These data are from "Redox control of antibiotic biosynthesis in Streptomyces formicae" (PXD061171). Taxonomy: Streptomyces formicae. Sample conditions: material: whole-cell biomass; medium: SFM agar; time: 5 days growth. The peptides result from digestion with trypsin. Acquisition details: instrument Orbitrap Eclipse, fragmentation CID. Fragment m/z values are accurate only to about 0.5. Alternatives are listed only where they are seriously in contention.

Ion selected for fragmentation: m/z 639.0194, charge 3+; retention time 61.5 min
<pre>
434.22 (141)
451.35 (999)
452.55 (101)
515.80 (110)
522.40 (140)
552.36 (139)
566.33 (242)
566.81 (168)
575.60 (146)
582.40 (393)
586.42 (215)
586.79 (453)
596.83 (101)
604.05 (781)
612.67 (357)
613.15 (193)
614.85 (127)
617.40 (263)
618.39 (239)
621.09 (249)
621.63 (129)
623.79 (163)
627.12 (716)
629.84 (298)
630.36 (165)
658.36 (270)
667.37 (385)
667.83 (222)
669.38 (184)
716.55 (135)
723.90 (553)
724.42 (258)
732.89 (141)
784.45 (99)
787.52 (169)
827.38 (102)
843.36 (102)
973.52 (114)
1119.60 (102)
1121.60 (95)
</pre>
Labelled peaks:
- 451.35: y1 +K[+304.2071]
- 582.40: y2 +M
- 669.38: y3 +S
- 784.45: y4 +D
- 716.55: b4
- 787.52: b5 +A
- 973.52: b7 +GE
- 515.80: b8++ +G
- 566.33: b9++ +T
- 623.79: b10++ +D
- 667.37: b11++ +S
- 614.85: b10-H2O++
- 658.36: b11-H2O++
- 723.90: b12-H2O++
- 617.40: a3
- 732.89: b12++ or y12-H2O++
- 452.55: y1 13C
Shortlist:
1. [+304.2071]-QVLAAGEGTDSMK[+304.2071], 0.99
Chemical formula: C69[13C]14H141N17[15N]4O27S | Cleavages seen: 8 of 12 | Protein's organism: Streptomyces formicae | Observed mass: 1914.036 Da | Order taken from the database: Q1-A4, G6-E7